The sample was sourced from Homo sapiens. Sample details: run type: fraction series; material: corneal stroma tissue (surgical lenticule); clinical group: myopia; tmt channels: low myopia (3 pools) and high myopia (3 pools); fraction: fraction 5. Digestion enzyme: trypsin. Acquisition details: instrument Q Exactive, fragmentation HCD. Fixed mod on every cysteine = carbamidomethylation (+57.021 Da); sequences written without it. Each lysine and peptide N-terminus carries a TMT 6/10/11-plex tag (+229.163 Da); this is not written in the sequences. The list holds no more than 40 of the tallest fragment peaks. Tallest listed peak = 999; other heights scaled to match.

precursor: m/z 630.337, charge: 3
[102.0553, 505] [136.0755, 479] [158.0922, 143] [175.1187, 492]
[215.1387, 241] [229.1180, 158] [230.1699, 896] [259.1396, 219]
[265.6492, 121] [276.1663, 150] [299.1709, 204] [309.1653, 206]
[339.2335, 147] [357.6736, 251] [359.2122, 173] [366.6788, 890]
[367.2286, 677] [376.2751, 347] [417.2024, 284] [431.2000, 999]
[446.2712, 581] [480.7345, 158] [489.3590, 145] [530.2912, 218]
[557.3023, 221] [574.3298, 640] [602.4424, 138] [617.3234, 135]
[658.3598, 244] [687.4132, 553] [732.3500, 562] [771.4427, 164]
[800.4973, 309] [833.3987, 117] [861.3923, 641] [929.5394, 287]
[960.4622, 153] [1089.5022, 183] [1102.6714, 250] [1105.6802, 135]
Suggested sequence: HYSDEVEIIQGLTR (confidence 0.99)
Modifications: only the fixed ones
Share of listed intensity explained: 86%
Bonds covered: 12 of 13
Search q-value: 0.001
From protein: Collagen alpha-1(VI) chain (COL6A1, P12109)
Location: 92-105
Taxon: Homo sapiens
Precursor neutral mass: 1887.989 Da
Peptide ends: one end was not made by the enzyme
Fragment assignments: 175.1187 [y1], 276.1663 [y2], 446.2712 [y4], 574.3298 [y5], 687.4132 [y6], 800.4973 [y7], 929.5394 [y8], 367.2286 [b1], 530.2912 [b2], 265.6492 [b2(2+)], 617.3234 [b3], 309.1653 [b3(2+)], 732.3500 [b4], 366.6788 [b4(2+)], 861.3923 [b5], 431.2000 [b5(2+)], 960.4622 [b6], 480.7345 [b6(2+)], 1089.5022 [b7], 158.0922 [y1-NH3], 259.1396 [y2-NH3], 557.3023 [y5-NH3], 357.6736 [b4-H2O(2+)], 339.2335 [a1], 833.3987 [a5], 215.1387 [LT internal], 229.1180 [EV internal], 299.1709 [IQG internal], 102.0553 [imm(E)], 136.0755 [imm(Y)], 230.1699 [tag ion]